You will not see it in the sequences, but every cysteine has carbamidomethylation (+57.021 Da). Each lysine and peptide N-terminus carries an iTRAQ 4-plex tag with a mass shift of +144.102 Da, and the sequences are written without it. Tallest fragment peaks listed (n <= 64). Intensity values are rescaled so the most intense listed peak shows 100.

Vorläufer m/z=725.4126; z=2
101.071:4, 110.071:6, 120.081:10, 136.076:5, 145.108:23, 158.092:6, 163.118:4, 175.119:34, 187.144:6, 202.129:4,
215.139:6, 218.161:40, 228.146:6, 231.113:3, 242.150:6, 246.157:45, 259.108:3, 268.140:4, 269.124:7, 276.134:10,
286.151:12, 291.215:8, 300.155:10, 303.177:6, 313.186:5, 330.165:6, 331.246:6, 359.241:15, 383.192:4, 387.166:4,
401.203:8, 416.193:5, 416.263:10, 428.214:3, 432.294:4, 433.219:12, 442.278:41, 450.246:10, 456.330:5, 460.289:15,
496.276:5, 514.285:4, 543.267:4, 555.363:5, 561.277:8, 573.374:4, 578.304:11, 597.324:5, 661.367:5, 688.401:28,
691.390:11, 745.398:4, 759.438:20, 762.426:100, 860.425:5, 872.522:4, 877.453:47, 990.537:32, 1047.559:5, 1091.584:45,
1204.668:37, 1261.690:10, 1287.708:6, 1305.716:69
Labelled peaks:
ion	m/z
Q immonium	101.071
F immonium	120.081
intact tag	145.108
y1-NH3	158.092
y1	175.119
internal LT-CO	187.144
internal LT	215.139
a1	218.161
internal IQ	242.150
b1	246.157
internal QF	276.134
y2-NH3	286.151
internal IDA	300.155
y2	303.177
internal AIQ	313.186
internal TID	330.165
a2	331.246
b2	359.241
internal TIDA	401.203
internal DAIQ	428.214
a3	432.294
y3-NH3	433.219
b3-H2O	442.278
y3	450.246
b3	460.289
b4-H2O	555.363
y4-NH3	561.277
b4	573.374
y4	578.304
b5	688.401
y5	691.390
y6-NH3	745.398
b6	759.438
y6	762.426
y7-NH3	860.425
b7	872.522
y7	877.453
y8	990.537
y9	1091.584
y10	1204.668
Best hit: TLTIDAIQFQR (prob. 99%)
Elemental formula: C62[13C]3H108N17[15N]O19 | Mass error: -0.2 ppm | Organism: Mus musculus

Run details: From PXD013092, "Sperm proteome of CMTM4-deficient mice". The biological source of the sample is Mus musculus. Recorded for this sample: material: sperm; itraq mix: Cmtm4 knockout and wild type. The peptides come from proteins digested with trypsin. Recorded on Q Exactive.